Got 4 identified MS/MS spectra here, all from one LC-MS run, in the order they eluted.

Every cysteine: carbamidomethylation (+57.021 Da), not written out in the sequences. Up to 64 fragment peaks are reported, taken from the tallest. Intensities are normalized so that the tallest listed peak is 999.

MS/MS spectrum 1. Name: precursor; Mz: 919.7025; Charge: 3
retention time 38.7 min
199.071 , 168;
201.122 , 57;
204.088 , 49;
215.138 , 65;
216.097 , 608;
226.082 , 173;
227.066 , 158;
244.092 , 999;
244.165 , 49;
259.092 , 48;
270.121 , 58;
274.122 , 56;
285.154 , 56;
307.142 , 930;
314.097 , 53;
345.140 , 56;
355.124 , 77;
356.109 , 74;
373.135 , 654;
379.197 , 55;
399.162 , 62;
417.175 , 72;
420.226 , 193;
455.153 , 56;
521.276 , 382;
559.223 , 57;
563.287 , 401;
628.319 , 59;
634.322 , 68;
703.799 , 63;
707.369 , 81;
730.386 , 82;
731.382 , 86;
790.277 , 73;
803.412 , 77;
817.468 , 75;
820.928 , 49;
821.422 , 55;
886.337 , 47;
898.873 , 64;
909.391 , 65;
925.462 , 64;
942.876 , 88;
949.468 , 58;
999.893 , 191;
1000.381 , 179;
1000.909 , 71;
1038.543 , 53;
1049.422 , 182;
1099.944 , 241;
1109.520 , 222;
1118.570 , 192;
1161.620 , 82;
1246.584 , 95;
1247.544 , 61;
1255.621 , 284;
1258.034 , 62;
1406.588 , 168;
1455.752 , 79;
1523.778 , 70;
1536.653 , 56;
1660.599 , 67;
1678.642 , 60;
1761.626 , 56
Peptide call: NEEWTVDSCTECHCQNSVTICK - very strong
Modifications: only the fixed ones; Neutral mass: 2756.086 Da
Ion assignments:
199.071 , 168 (n/a);
201.122 , 57 (internal TV);
204.088 , 49 (n/a);
215.138 , 65 (internal TI);
216.097 , 608 (a2);
226.082 , 173 (b2-H2O);
227.066 , 158 (b2-NH3);
244.092 , 999 (b2);
244.165 , 49 (n/a);
259.092 , 48 (internal EE);
270.121 , 58 (n/a);
274.122 , 56 (internal IC);
285.154 , 56 (n/a);
307.142 , 930 (y2);
314.097 , 53 (n/a);
345.140 , 56 (a3);
355.124 , 77 (b3-H2O);
356.109 , 74 (b3-NH3);
373.135 , 654 (b3);
379.197 , 55 (n/a);
399.162 , 62 (internal EWT-H2O);
417.175 , 72 (internal EWT);
420.226 , 193 (y3);
455.153 , 56 (n/a);
521.276 , 382 (y4);
559.223 , 57 (b4);
563.287 , 401 (n/a);
628.319 , 59 (n/a);
634.322 , 68 (n/a);
703.799 , 63 (y11(2+));
707.369 , 81 (y6);
730.386 , 82 (n/a);
731.382 , 86 (n/a);
790.277 , 73 (n/a);
803.412 , 77 (y7-H2O);
817.468 , 75 (n/a);
820.928 , 49 (n/a);
821.422 , 55 (y7);
886.337 , 47 (n/a);
898.873 , 64 (y14(2+));
909.391 , 65 (n/a);
925.462 , 64 (n/a);
942.876 , 88 (n/a);
949.468 , 58 (y8);
999.893 , 191 (y16(2+));
1000.381 , 179 (n/a);
1000.909 , 71 (n/a);
1038.543 , 53 (n/a);
1049.422 , 182 (y17(2+));
1099.944 , 241 (y18(2+));
1109.520 , 222 (y9);
1118.570 , 192 (n/a);
1161.620 , 82 (n/a);
1246.584 , 95 (y10);
1247.544 , 61 (n/a);
1255.621 , 284 (n/a);
1258.034 , 62 (n/a);
1406.588 , 168 (y11);
1455.752 , 79 (n/a);
1523.778 , 70 (n/a);
1536.653 , 56 (n/a);
1660.599 , 67 (n/a);
1678.642 , 60 (n/a);
1761.626 , 56 (n/a)

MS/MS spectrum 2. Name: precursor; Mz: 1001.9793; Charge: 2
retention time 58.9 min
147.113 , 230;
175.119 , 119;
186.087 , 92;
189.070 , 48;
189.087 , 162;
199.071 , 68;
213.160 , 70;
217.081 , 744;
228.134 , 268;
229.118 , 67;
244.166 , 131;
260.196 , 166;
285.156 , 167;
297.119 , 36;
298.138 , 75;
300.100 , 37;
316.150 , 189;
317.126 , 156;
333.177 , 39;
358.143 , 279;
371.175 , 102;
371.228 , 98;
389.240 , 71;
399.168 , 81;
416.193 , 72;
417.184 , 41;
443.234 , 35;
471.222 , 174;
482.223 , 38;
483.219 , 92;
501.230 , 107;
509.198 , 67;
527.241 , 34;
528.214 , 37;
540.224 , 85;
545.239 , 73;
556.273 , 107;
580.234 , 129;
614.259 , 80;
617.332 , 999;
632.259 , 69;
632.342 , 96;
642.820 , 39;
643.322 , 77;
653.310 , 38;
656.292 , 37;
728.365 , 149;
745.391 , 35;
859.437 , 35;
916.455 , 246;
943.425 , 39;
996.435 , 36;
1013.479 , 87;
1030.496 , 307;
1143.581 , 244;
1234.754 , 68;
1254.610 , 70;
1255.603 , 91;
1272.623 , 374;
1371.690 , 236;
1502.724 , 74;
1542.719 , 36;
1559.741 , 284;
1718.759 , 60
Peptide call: SEVQGMVELNGNQPMEIK - very strong
Modifications: none; Neutral mass: 2001.944 Da
Ion assignments:
147.113 , 230 (y1);
175.119 , 119 (n/a);
186.087 , 92 (internal QG);
189.070 , 48 (internal GM);
189.087 , 162 (a2);
199.071 , 68 (b2-H2O);
213.160 , 70 (n/a);
217.081 , 744 (b2);
228.134 , 268 (internal VQ);
229.118 , 67 (internal EV);
244.166 , 131 (n/a);
260.196 , 166 (y2);
285.156 , 167 (internal VQG);
297.119 , 36 (n/a);
298.138 , 75 (b3-H2O);
300.100 , 37 (n/a);
316.150 , 189 (b3);
317.126 , 156 (internal QGM);
333.177 , 39 (n/a);
358.143 , 279 (internal PME);
371.175 , 102 (n/a);
371.228 , 98 (y3-H2O);
389.240 , 71 (y3);
399.168 , 81 (n/a);
416.193 , 72 (internal VQGM);
417.184 , 41 (n/a);
443.234 , 35 (n/a);
471.222 , 174 (n/a);
482.223 , 38 (n/a);
483.219 , 92 (b5-H2O);
501.230 , 107 (b5);
509.198 , 67 (n/a);
527.241 , 34 (n/a);
528.214 , 37 (n/a);
540.224 , 85 (n/a);
545.239 , 73 (n/a);
556.273 , 107 (n/a);
580.234 , 129 (n/a);
614.259 , 80 (b6-H2O);
617.332 , 999 (y5);
632.259 , 69 (n/a);
632.342 , 96 (n/a);
642.820 , 39 (n/a);
643.322 , 77 (n/a);
653.310 , 38 (n/a);
656.292 , 37 (n/a);
728.365 , 149 (y6-NH3);
745.391 , 35 (y6);
859.437 , 35 (y7);
916.455 , 246 (y8);
943.425 , 39 (n/a);
996.435 , 36 (n/a);
1013.479 , 87 (y9-NH3);
1030.496 , 307 (y9);
1143.581 , 244 (y10);
1234.754 , 68 (n/a);
1254.610 , 70 (y11-H2O);
1255.603 , 91 (y11-NH3);
1272.623 , 374 (y11);
1371.690 , 236 (y12);
1502.724 , 74 (y13);
1542.719 , 36 (y14-NH3);
1559.741 , 284 (y14);
1718.759 , 60 (n/a)

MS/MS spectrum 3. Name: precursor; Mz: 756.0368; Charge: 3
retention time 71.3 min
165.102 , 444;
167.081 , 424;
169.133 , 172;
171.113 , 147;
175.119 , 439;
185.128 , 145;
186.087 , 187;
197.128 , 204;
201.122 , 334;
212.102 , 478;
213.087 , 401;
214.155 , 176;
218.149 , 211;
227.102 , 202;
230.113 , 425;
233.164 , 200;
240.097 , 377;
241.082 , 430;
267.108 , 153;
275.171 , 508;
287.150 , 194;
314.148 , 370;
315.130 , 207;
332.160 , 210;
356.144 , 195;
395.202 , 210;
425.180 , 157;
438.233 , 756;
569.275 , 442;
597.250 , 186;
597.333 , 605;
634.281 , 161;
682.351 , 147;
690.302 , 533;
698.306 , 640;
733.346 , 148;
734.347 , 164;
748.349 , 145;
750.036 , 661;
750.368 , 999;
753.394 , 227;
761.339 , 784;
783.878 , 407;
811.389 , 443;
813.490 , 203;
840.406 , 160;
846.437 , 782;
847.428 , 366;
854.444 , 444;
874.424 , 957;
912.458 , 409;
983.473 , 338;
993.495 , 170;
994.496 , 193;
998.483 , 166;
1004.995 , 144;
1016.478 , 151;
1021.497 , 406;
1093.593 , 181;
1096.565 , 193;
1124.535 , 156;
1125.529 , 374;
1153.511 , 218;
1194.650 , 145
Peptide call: QEGQEEERLALETALMYGAK - very strong
Modifications: none; Neutral mass: 2265.089 Da
Ion assignments:
165.102 , 444 (n/a);
167.081 , 424 (n/a);
169.133 , 172 (n/a);
171.113 , 147 (n/a);
175.119 , 439 (n/a);
185.128 , 145 (internal LA);
186.087 , 187 (internal GQ);
197.128 , 204 (n/a);
201.122 , 334 (y2-NH3);
212.102 , 478 (n/a);
213.087 , 401 (n/a);
214.155 , 176 (n/a);
218.149 , 211 (y2);
227.102 , 202 (n/a);
230.113 , 425 (a2);
233.164 , 200 (n/a);
240.097 , 377 (b2-H2O);
241.082 , 430 (b2-NH3);
267.108 , 153 (n/a);
275.171 , 508 (y3);
287.150 , 194 (n/a);
314.148 , 370 (n/a);
315.130 , 207 (b3);
332.160 , 210 (n/a);
356.144 , 195 (n/a);
395.202 , 210 (n/a);
425.180 , 157 (b4-H2O);
438.233 , 756 (y4);
569.275 , 442 (y5);
597.250 , 186 (n/a);
597.333 , 605 (n/a);
634.281 , 161 (n/a);
682.351 , 147 (y6);
690.302 , 533 (n/a);
698.306 , 640 (n/a);
733.346 , 148 (n/a);
734.347 , 164 (n/a);
748.349 , 145 (b13-H2O(2+));
750.036 , 661 (p-H2O(3+));
750.368 , 999 (p-NH3(3+));
753.394 , 227 (y7);
761.339 , 784 (n/a);
783.878 , 407 (b14-H2O(2+));
811.389 , 443 (n/a);
813.490 , 203 (n/a);
840.406 , 160 (b15-H2O(2+));
846.437 , 782 (n/a);
847.428 , 366 (n/a);
854.444 , 444 (y8);
874.424 , 957 (n/a);
912.458 , 409 (y16(2+));
983.473 , 338 (y9);
993.495 , 170 (n/a);
994.496 , 193 (n/a);
998.483 , 166 (n/a);
1004.995 , 144 (y18(2+));
1016.478 , 151 (b18-NH3(2+));
1021.497 , 406 (n/a);
1093.593 , 181 (n/a);
1096.565 , 193 (y10);
1124.535 , 156 (n/a);
1125.529 , 374 (n/a);
1153.511 , 218 (b10-NH3);
1194.650 , 145 (n/a)

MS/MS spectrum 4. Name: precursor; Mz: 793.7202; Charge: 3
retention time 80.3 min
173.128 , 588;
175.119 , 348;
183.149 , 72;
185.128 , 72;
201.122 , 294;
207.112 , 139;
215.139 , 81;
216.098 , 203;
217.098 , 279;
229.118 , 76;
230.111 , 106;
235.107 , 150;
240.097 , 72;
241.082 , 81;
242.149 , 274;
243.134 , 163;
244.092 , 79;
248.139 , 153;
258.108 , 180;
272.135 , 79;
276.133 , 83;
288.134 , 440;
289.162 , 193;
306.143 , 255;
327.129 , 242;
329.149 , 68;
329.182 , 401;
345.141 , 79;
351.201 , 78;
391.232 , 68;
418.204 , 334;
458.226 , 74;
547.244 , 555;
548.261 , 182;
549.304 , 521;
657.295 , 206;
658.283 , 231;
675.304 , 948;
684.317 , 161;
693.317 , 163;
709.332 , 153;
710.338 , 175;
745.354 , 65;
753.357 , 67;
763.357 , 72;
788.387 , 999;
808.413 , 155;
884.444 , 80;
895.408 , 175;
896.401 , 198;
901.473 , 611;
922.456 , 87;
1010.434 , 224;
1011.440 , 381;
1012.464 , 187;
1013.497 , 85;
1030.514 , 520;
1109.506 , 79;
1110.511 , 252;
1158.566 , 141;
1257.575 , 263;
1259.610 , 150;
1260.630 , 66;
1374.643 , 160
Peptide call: FSALESQLQDTQELLQEENR via the M+1 peak - strong
Modifications: none; Neutral mass: 2378.139 Da (M+1 peak)
Ion assignments:
173.128 , 588 (n/a);
175.119 , 348 (y1);
183.149 , 72 (n/a);
185.128 , 72 (internal AL);
201.122 , 294 (n/a);
207.112 , 139 (a2);
215.139 , 81 (internal LE-CO);
216.098 , 203 (internal SQ);
217.098 , 279 (b2-H2O);
229.118 , 76 (n/a);
230.111 , 106 (internal TQ);
235.107 , 150 (b2);
240.097 , 72 (internal QE-H2O);
241.082 , 81 (n/a);
242.149 , 274 (internal QL);
243.134 , 163 (internal LE);
244.092 , 79 (internal QD);
248.139 , 153 (n/a);
258.108 , 180 (internal QE);
272.135 , 79 (y2-NH3);
276.133 , 83 (n/a);
288.134 , 440 (b3-H2O);
289.162 , 193 (y2);
306.143 , 255 (b3);
327.129 , 242 (internal ESQ-H2O);
329.149 , 68 (y5-H2O(2+));
329.182 , 401 (internal SQL);
345.141 , 79 (internal ESQ);
351.201 , 78 (n/a);
391.232 , 68 (n/a);
418.204 , 334 (y3);
458.226 , 74 (internal LESQ);
547.244 , 555 (y4);
548.261 , 182 (n/a);
549.304 , 521 (n/a);
657.295 , 206 (y5-H2O);
658.283 , 231 (y5-NH3);
675.304 , 948 (y5);
684.317 , 161 (n/a);
693.317 , 163 (n/a);
709.332 , 153 (n/a);
710.338 , 175 (n/a);
745.354 , 65 (b7-H2O);
753.357 , 67 (n/a);
763.357 , 72 (b7);
788.387 , 999 (y6);
808.413 , 155 (n/a);
884.444 , 80 (y7-NH3);
895.408 , 175 (n/a);
896.401 , 198 (n/a);
901.473 , 611 (y7);
922.456 , 87 (n/a);
1010.434 , 224 (n/a);
1011.440 , 381 (n/a);
1012.464 , 187 (n/a);
1013.497 , 85 (y8-NH3);
1030.514 , 520 (y8);
1109.506 , 79 (n/a);
1110.511 , 252 (n/a);
1158.566 , 141 (y9);
1257.575 , 263 (n/a);
1259.610 , 150 (y10);
1260.630 , 66 (n/a);
1374.643 , 160 (y11)

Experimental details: The biological source of the sample is Homo sapiens. Sample conditions: clinical group: rheumatoid arthritis; material: CD56+ NK cells; treatment: tocilizumab; time: 4 months; method: LC-MS/MS Q Exactive. Fragmentation method: HCD.